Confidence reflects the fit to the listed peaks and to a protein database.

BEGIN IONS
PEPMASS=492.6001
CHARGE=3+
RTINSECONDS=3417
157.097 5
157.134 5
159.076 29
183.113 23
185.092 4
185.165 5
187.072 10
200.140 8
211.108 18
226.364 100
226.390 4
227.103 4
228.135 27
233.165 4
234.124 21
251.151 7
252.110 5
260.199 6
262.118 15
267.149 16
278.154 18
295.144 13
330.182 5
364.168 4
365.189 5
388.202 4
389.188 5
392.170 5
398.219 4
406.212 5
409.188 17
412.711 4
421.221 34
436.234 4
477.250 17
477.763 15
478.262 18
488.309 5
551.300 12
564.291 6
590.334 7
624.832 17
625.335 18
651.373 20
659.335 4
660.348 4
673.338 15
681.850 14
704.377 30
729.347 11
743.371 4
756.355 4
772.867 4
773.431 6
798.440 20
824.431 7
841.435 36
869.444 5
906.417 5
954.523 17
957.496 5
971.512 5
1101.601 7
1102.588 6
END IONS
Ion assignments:
200.140 a2
211.108 b2-17
228.135 b2
278.154 y2
388.202 y3-18
389.188 y3-17
398.219 internal FIH
406.212 y3
409.188 internal NFF
412.711 y7-17^2+
421.221 y7^2+
436.234 internal HNLA
477.250 y4
477.763 y8^2+
551.300 y9^2+
590.334 y5
624.832 y10^2+
625.335 y10^2+ iso1
673.338 y11-17^2+
681.850 y11^2+
704.377 y6
841.435 y7
954.523 y8
Best hit: LNFFIHNLAQMK, firm, 99%
Share of listed intensity explained: 44%; Bond coverage: 10 of 11; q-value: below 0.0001; Protein match: Phosphatidylinositol 4-phosphate 3-kinase C2 domain-containing subunit beta (PIK3C2B, O00750); Location: 1331-1342; Organism: Homo sapiens; Measured neutral mass: 1474.778 Da

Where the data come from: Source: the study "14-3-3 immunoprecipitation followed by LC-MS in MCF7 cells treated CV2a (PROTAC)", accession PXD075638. The sample analysed here came from Homo sapiens. Sample conditions: strain: MCF7; material: cells; extract: pan-14-3-3 immunoprecipitation. The enzyme used for digestion was trypsin. The measurements used Orbitrap Exploris 480 as the mass spectrometer and HCD for fragmentation.